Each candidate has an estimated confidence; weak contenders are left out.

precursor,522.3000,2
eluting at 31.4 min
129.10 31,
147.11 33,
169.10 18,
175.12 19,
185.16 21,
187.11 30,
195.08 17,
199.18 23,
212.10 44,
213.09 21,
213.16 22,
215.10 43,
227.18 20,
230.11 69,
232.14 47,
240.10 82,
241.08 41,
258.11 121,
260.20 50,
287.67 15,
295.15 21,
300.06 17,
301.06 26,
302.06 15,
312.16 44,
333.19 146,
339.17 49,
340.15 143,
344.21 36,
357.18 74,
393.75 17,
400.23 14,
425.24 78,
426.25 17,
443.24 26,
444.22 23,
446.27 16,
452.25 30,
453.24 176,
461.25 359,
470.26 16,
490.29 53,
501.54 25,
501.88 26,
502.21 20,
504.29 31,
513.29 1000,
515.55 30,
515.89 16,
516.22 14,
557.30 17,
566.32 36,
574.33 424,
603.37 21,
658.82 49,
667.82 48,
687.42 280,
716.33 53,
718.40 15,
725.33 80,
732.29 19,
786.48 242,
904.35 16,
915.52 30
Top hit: QEVLLQTGR (high, 90%)
Chemical formula: C44H78N14O15
Theoretical neutral mass: 1042.5771 Da
Precursor mass error: +8.0 ppm
Matched intensity: 77%
Backbone bonds with an ion: 8 of 8
Protein: Rap1 GTPase-GDP dissociation stimulator 1 (RAP1GDS1, P52306)
Protein positions: 103-111
Species: Homo sapiens
Residues the ladder does not order: none
Fragment matches:
513.29 → p-18^2
574.33 → y5
461.25 → y4
687.42 → y6
786.48 → y7
453.24 → b4-17
333.19 → y3
340.15 → b3-17
258.11 → b2
240.10 → b2-18
357.18 → b3
230.11 → a2
339.17 → b3-18
232.14 → y2
241.08 → b2-17
344.21 → y6^2
566.32 → b5-17
452.25 → b4-18
915.52 → y8
443.24 → y4-18
444.22 → y4-17
199.18 → int. LL-28
213.16 → int. VL
185.16 → int. VL-28
227.18 → int. LL
175.12 → y1
393.75 → y7^2
557.30 → y5-17
470.26 → b4
287.67 → y5^2

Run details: The sample analysed here came from Homo sapiens. Which fragmentation method? HCD.